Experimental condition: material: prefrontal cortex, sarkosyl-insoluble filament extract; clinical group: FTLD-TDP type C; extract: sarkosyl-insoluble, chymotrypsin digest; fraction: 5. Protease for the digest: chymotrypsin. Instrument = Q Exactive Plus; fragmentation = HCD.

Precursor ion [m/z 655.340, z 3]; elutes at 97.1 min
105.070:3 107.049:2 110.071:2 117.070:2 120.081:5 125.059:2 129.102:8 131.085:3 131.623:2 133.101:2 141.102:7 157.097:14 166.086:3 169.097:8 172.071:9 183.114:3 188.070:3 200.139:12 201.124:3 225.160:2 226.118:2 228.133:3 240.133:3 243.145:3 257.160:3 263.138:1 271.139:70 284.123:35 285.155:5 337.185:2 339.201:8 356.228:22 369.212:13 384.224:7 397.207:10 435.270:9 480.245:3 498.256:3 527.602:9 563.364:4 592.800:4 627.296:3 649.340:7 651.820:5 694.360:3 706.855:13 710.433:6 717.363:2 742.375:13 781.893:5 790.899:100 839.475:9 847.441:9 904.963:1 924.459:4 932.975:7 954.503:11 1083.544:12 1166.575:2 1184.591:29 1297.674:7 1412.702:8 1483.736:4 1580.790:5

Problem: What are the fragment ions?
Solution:
166.086 y1 +F
435.270 y3 +RL
563.364 y4 +K
710.433 y5 +F
839.475 y6 +E
954.503 y7 +D
1083.544 y8 +E
1184.591 y9 +T
592.800 y9^2
1297.674 y10 +I
649.340 y10^2
1412.702 y11 +D
706.855 y11^2
1483.736 y12 +A
742.375 y12^2
1580.790 y13 +P
790.899 y13^2
847.441 y14^2 +L
932.975 y16^2 +GN
157.097 b2 +VG
271.139 b3 +N
384.224 b4 +L
1166.575 y9-18
781.893 y13-18^2
924.459 y16-17^2
129.102 a2
243.145 a3
356.228 a4
141.102 int(PA-28)
169.097 int(PA)
172.071 int(GN)
200.139 int(NL-28)
228.133 int(NL)
284.123 int(PAD)
285.155 int(GNL)
397.207 int(LPAD)
498.256 int(PADIT)
627.296 int(PADITE)
120.081 F immonium

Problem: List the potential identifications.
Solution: VGNLPADITEDEFKRLF (confident)

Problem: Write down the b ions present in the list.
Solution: b2, b3 and b4.

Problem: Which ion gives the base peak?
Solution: The ion observed at m/z 790.899 is y13^2. It represents the last 13 residues (PADITEDEFKRLF), charge 2+.

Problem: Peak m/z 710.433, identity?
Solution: For m/z 710.433, the assignment is y5: the last 5 residues (FKRLF), charge 1+.

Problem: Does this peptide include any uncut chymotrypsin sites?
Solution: 2 (after F13 and L16).